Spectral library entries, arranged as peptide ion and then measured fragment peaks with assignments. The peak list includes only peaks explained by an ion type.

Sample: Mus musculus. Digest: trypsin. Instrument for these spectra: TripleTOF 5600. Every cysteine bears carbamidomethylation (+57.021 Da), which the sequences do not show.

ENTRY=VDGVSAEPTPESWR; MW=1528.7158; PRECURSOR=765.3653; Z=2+
215.100 : 5.3% "b2"
272.121 : 15.2% "b3"
361.203 : 5.3% "y2"
387.185 : 4.6% "int VSAE"
440.213 : 6.9% "b5-H2O"
448.235 : 6.1% "y3"
529.255 : 3.3% "b6"
630.309 : 9.9% "a7"
640.294 : 3.8% "b7-H2O"
657.300 : 1.5% "y5-NH3"
658.311 : 14.5% "b7"
674.324 : 19.3% "y5"
775.366 : 3.8% "y6"
854.411 : 2.6% "y7-H2O"
855.414 : 6.6% "y7-NH3"
872.423 : 100.0% "y7"
1001.471 : 26.6% "y8"
1054.516 : 2.3% "y9-H2O"
1072.513 : 23.8% "y9"
1141.511 : 3.9% "y10-H2O"
1159.526 : 61.9% "y10"
1315.631 : 6.2% "y12"
1430.646 : 2.3% "y13"
//
Reliability: 0.99